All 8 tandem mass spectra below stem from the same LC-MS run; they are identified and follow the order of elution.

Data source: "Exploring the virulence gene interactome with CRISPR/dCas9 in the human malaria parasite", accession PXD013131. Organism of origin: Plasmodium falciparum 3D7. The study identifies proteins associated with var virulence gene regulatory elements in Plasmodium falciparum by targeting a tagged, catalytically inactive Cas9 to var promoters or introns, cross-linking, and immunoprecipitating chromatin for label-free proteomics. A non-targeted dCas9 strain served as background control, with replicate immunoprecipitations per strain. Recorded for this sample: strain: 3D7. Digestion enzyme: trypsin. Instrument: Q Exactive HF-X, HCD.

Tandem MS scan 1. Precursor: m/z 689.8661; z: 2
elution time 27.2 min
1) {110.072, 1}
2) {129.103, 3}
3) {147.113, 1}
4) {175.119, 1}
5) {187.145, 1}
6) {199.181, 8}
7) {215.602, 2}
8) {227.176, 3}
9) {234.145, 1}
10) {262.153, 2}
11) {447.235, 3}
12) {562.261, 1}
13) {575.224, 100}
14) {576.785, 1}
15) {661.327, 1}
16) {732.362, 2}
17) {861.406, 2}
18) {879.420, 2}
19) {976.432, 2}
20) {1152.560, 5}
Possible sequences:
1) IISSVEQKEMSK: fairly high, 90%
Fragment assignments: y1-H2O at 129.10, y1 at 147.11, a2 at 199.18, b2 at 227.18, y2 at 234.15, y10++ at 576.79, y7 at 879.42, y10 at 1152.56

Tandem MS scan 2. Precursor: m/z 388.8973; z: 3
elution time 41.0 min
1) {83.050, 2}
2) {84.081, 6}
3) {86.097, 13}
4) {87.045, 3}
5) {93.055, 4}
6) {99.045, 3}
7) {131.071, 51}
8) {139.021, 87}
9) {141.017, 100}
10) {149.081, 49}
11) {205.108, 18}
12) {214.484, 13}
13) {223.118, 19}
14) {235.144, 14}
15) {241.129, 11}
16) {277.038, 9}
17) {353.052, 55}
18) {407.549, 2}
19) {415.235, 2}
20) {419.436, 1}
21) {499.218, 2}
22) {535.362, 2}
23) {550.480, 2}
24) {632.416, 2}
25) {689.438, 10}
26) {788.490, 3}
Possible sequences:
1) NVYVGPFIKK: fairly high, 90%
Fragment assignments: Imm-K-NH3 at 84.08, Imm-L/I at 86.10, y4 at 535.36, y5 at 632.42, y6 at 689.44, y7 at 788.49

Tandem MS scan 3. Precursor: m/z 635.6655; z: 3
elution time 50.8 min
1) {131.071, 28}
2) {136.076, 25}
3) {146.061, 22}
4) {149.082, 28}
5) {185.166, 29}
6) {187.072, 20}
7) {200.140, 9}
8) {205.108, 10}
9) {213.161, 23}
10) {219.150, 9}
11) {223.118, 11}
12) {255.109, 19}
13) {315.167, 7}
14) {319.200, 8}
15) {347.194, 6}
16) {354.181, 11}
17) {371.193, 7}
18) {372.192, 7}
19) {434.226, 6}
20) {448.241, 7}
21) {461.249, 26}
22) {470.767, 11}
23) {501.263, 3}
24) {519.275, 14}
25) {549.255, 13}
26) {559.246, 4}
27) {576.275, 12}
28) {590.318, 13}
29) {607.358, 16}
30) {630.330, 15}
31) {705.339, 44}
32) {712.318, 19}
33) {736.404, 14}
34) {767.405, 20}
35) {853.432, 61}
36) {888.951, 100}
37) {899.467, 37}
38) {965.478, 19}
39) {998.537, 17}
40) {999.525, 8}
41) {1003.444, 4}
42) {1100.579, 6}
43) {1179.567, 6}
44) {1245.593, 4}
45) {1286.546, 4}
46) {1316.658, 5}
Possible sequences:
1) KAGDVVRVDIFEDTQGR: fairly high, 90%
Fragment assignments: b2 at 200.14, b4-H2O at 354.18, int. GDVV at 371.19, b4 at 372.19, y4 at 461.25, b9++ at 470.77, y5-NH3 at 559.25, y5 at 576.28, y13++ at 767.41, y15++ at 853.43, y16++ at 888.95, y8 at 965.48, y10 at 1179.57

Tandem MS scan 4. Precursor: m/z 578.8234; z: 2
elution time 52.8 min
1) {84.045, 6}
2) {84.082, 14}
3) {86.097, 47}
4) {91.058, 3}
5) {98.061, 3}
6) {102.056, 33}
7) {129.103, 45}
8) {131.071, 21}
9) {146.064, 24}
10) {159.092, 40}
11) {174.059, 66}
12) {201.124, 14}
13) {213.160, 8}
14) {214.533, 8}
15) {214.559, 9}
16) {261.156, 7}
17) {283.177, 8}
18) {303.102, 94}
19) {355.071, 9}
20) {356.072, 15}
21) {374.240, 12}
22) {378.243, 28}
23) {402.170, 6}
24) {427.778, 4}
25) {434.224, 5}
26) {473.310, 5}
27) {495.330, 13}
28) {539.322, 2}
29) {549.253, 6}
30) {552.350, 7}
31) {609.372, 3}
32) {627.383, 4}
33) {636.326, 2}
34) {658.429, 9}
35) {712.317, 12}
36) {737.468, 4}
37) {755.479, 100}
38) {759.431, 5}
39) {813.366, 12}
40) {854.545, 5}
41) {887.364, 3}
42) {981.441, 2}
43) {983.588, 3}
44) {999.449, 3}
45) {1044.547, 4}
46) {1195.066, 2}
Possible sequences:
1) [+42.0106]-MEVPGKVIGGK: high, 99%
Fragment assignments: Imm-E-H2O at 84.05, Imm-K-NH3 at 84.08, Imm-L/I at 86.10, Imm-E at 102.06, y1-H2O at 129.10, a1 at 146.06, b1 at 174.06, int. VI at 213.16, y3 at 261.16, int. PGK at 283.18, b2 at 303.10, y4 at 374.24, y8++ at 378.24, b3 at 402.17, y9++ at 427.78, y5 at 473.31, int. PGKVI at 495.33, int. PGKVIG at 552.35, y7 at 658.43, y8 at 755.48, y9 at 854.55, y10 at 983.59

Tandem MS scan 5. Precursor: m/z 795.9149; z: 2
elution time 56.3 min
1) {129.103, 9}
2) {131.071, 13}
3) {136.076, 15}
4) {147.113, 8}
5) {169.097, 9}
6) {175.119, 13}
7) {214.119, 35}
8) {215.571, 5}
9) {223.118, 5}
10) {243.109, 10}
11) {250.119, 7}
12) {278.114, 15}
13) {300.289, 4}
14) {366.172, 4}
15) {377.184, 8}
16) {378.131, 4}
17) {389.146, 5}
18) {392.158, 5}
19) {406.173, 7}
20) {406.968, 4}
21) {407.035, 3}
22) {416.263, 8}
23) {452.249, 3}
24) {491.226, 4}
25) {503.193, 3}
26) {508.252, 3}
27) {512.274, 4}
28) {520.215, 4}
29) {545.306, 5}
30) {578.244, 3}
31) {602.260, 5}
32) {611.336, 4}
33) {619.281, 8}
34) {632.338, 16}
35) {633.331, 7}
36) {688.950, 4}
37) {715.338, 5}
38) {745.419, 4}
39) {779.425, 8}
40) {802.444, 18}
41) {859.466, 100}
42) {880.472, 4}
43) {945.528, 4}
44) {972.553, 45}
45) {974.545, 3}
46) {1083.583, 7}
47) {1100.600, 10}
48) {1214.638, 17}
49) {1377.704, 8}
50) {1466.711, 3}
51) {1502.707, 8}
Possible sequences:
1) VNYNQIGGLSEQIR: high, 99%
Fragment assignments: Imm-Y at 136.08, y1 at 175.12, b2 at 214.12, int. NQ at 243.11, int. NY-CO at 250.12, int. NY at 278.11, b3 at 377.18, int. NYN at 392.16, int. YNQ at 406.17, y3 at 416.26, b4 at 491.23, int. NYNQ at 520.22, y4 at 545.31, b5-NH3 at 602.26, b5 at 619.28, y5 at 632.34, b6-NH3 at 715.34, y6 at 745.42, y7 at 802.44, y8 at 859.47, y9 at 972.55, y10-NH3 at 1083.58, y10 at 1100.60, y12 at 1377.70

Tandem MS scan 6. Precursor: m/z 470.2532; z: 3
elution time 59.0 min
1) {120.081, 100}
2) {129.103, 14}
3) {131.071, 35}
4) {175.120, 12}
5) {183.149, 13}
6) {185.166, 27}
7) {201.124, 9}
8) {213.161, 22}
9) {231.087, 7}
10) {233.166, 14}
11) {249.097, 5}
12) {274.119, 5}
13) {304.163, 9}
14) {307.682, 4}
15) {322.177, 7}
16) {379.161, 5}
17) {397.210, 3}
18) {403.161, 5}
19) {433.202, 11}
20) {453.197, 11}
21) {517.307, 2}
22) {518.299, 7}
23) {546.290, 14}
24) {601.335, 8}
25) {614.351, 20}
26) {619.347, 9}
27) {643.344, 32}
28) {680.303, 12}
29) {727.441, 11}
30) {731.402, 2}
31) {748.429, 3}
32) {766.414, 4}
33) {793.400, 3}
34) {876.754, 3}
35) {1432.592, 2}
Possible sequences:
1) KEIFTFPIEER: high, 99%
Fragment assignments: Imm-F at 120.08, y1 at 175.12, y2 at 304.16, y5++ at 322.18, y3 at 433.20, b4 at 518.30, y4 at 546.29, b5-H2O at 601.34, b5 at 619.35, y5 at 643.34, b6 at 766.41

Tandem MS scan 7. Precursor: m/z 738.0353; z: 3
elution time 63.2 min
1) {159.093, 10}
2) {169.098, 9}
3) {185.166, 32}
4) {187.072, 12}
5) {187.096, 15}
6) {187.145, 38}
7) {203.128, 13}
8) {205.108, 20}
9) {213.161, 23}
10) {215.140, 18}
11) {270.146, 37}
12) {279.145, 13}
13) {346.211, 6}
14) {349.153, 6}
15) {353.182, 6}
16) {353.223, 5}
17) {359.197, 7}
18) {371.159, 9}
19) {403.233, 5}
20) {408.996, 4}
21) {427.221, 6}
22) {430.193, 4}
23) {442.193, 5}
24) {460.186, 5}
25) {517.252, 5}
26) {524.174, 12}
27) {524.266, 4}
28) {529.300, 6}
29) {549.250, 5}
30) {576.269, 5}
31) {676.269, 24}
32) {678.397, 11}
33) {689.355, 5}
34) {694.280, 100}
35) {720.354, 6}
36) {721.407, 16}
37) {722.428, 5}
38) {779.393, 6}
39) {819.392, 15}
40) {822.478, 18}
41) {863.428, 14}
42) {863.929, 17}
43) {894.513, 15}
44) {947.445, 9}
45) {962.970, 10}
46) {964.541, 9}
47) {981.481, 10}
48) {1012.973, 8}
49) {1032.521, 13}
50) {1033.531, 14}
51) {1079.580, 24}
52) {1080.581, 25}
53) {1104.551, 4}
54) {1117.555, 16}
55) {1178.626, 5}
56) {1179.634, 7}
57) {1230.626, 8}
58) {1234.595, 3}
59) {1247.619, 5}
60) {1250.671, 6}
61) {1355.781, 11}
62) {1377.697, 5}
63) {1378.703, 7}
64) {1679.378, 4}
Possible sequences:
1) SSLAQSNFFLGLKQDDDAQK: fairly high, 90%
Fragment assignments: b3-H2O at 270.15, y3 at 346.21, b4 at 359.20, y5 at 576.27, y12++ at 689.36, y15++ at 863.43, y15++ iso1 at 863.93, y8 at 947.45, y17++ at 962.97, y10 at 1117.56, y11 at 1230.63, b12-H2O at 1247.62, y12 at 1377.70, y12 iso1 at 1378.70
Apparently also in the isolation window: TLKGETTTEAVDAATAEKVFK (3+), giving b2 at 215.14, b5 at 529.30, y7 at 822.48, b10 at 1032.52, y10 at 1079.58

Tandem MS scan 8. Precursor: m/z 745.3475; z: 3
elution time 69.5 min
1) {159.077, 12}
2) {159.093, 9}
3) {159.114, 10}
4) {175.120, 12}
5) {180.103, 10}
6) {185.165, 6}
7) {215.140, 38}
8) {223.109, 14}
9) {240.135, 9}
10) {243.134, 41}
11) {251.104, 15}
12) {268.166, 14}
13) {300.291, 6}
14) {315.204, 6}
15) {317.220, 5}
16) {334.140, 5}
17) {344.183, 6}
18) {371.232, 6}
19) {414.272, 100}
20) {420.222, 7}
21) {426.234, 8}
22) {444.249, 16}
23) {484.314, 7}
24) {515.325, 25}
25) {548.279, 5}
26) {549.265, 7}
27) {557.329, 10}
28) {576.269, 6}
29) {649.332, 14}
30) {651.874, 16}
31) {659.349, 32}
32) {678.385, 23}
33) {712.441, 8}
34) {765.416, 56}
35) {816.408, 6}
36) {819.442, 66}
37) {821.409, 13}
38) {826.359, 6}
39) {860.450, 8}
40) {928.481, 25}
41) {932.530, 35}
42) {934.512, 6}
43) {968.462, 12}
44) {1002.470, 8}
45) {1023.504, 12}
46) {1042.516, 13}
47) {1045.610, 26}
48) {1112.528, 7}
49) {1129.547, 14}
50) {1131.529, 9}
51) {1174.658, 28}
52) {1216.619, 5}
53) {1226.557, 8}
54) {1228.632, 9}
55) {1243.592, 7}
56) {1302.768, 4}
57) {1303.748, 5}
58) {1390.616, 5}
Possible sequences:
1) IETSYSYFNSNYSYTPGLK: high, 99%
Fragment assignments: y3++ at 159.11, a2 at 215.14, int. SY-CO at 223.11, b2 at 243.13, int. SY at 251.10, int. PGL at 268.17, y3 at 317.22, b3 at 344.18, y4 at 414.27, y5 at 515.33, b5-H2O at 576.27, y6 at 678.39, y7 at 765.42, b7-H2O at 826.36, y8 at 928.48, y9 at 1042.52, y10-NH3 at 1112.53, y10 at 1129.55, y11-NH3 at 1226.56, y11 at 1243.59